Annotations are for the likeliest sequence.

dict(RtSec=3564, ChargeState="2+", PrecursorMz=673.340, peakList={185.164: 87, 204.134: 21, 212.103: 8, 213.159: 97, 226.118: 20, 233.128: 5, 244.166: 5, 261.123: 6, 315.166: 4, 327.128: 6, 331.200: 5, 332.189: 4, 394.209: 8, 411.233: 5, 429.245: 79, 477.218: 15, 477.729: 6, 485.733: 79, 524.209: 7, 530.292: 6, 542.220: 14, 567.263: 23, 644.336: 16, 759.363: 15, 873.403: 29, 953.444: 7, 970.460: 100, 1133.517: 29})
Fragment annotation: 204.134 y2 +GK | 332.189 y3 +Q | 429.245 y4 +P | 530.292 y5 +T | 644.336 y6 +N | 759.363 y7 +D | 873.403 y8 +N | 970.460 y9 +P | 485.733 y9++ | 1133.517 y10 +Y | 567.263 y10++ | 213.159 b2 +VL | 315.166 y3-NH3 | 411.233 y4-H2O | 477.218 y9-NH3++ | 185.164 a2 | 212.103 internal PN | 226.118 internal PQ | 233.128 internal YP-CO | 261.123 internal YP | 327.128 internal PND | 542.220 internal PNDNT
Best match: VLYPNDNTPQGK, probability 0.99
Modified residues: none | Chemical formula: C59H92N16O20 | Calculated monoisotopic mass: 1344.6674 Da | Bonds covered: 9 of 11 | Neutral mass: 1344.665 Da

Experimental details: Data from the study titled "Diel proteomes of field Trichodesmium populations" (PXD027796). Conditions of this sample: organism: Trichodesmium; material: colonies of mixed morphology; setting: open ocean surface, subtropical Atlantic; extract: SDS protein extract, tryptic digest. Proteins were cut into peptides with trypsin. Instrument used: Q Exactive HF.